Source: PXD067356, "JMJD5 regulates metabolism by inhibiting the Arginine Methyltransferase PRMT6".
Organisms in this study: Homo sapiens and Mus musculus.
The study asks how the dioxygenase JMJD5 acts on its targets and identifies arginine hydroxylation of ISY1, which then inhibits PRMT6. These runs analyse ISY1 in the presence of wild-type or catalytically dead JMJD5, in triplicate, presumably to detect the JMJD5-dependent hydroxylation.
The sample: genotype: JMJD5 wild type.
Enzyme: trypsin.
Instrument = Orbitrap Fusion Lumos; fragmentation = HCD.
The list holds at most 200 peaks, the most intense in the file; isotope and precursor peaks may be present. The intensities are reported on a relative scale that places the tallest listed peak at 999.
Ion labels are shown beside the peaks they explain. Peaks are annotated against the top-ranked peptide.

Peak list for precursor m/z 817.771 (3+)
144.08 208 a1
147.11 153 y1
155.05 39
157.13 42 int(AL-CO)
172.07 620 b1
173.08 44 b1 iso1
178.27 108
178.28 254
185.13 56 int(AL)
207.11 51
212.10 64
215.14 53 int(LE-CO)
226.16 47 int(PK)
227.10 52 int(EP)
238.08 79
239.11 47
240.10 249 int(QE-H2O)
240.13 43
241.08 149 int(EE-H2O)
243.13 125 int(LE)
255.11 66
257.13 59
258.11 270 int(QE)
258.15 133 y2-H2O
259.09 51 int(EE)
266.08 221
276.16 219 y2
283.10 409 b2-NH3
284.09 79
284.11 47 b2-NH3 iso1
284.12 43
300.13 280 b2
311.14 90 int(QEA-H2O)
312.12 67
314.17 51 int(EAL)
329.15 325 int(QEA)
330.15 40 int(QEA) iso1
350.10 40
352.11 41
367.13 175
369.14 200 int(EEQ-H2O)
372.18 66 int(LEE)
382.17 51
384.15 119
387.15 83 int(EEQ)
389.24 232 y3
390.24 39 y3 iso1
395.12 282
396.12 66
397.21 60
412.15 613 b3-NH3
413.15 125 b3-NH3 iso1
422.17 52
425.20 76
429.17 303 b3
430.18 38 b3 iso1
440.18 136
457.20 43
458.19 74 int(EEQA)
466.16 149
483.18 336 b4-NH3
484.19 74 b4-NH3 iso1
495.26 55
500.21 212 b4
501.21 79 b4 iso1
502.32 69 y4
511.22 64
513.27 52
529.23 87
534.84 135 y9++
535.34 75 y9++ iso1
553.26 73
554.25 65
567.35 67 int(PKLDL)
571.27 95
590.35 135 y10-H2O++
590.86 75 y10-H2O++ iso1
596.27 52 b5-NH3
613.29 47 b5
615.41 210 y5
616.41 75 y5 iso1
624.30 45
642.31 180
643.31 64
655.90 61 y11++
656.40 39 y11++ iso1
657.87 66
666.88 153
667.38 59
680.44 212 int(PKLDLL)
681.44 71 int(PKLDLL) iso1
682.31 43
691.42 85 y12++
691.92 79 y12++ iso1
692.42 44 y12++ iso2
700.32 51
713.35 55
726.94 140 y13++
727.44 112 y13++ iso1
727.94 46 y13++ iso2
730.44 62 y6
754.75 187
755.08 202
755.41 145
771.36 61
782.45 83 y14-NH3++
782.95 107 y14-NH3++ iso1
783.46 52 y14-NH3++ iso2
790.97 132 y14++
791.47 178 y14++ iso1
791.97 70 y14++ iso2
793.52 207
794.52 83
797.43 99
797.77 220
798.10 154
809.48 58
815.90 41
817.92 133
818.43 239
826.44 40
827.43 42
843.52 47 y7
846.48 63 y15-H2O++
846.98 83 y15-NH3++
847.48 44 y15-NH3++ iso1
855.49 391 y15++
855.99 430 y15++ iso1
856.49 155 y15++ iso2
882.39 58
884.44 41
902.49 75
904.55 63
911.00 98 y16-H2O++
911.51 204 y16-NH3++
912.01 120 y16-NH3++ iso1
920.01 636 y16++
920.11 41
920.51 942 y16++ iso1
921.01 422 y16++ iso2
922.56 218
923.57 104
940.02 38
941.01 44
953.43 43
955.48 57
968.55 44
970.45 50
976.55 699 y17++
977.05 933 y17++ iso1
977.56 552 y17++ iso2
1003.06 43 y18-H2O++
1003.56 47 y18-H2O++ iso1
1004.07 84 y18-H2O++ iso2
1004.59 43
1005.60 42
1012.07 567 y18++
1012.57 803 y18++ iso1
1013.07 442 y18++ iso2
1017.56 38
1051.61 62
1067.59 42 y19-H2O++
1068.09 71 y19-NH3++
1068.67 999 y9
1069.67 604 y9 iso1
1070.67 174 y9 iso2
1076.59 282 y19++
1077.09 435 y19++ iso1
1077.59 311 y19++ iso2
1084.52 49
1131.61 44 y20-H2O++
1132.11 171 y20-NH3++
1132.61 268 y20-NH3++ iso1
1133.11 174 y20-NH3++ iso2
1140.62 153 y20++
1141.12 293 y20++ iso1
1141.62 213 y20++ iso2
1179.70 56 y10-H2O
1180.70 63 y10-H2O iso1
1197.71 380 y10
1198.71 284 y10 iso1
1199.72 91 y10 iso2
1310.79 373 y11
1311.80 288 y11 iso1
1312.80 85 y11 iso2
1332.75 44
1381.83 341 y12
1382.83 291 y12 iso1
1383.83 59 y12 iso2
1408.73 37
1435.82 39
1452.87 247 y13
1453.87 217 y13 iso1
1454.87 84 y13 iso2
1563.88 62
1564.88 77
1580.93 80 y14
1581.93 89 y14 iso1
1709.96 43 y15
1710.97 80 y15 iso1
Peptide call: (carb)-QQEALEEQAALEPKLDLLLEK
Estimated probability: 0.85
Calculated monoisotopic mass: 2450.2904 Da | Backbone bonds with an ion: 19 of 20 | Source protein: CDK5 regulatory subunit-associated protein 3 (CDK5RAP3, Q96JB5) | Residues: 458-478 | Protein's organism: Homo sapiens | Neutral mass: 2450.291 Da